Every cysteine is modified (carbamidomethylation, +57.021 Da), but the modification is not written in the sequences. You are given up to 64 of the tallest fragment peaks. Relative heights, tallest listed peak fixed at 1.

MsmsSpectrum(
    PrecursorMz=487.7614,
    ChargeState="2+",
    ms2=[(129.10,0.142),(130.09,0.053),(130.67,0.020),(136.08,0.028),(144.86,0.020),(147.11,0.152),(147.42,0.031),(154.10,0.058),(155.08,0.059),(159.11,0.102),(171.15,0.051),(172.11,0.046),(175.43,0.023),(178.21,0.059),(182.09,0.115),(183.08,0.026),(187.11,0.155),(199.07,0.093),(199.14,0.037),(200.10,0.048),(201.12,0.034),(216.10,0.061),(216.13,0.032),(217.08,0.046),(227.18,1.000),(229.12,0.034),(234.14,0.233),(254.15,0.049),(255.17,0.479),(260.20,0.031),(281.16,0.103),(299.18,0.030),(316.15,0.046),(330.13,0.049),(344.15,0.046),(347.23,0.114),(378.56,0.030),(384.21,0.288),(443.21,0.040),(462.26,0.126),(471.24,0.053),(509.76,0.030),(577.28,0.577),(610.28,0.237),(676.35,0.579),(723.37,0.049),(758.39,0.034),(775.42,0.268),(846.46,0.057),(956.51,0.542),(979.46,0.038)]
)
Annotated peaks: y1-H2O (129.10), y1-NH3 (130.09), y1 (147.11), int. VV-CO (171.15), a2 (172.11), b2-H2O (182.09), b2-NH3 (183.08), int. VV (199.14), b2 (200.10), int. LS (201.12), y2-H2O (216.13), int. DL (229.12), y2 (234.14), b3-H2O (281.16), b3 (299.18), int. DLS (316.15), int. VDD (330.13), int. DDL (344.15), y3 (347.23), y4 (462.26), y5 (577.28), b6-H2O (610.28), y6 (676.35), b7-H2O (723.37), y7-NH3 (758.39), y7 (775.42), y8 (846.46)
Matches:
1. QAVVDDLSK (confidence 0.75)
2. QAVVDDISK (confidence 0.25)
Mass alone cannot separate the I and L versions.
Neutral mass: 973.508 Da

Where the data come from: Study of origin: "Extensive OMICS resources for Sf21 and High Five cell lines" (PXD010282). The study covers Spodoptera frugiperda and Trichoplusia ni. Protease: trypsin. Multiply charged fragments may be listed at their singly charged m/z, since the data were charge-deconvoluted.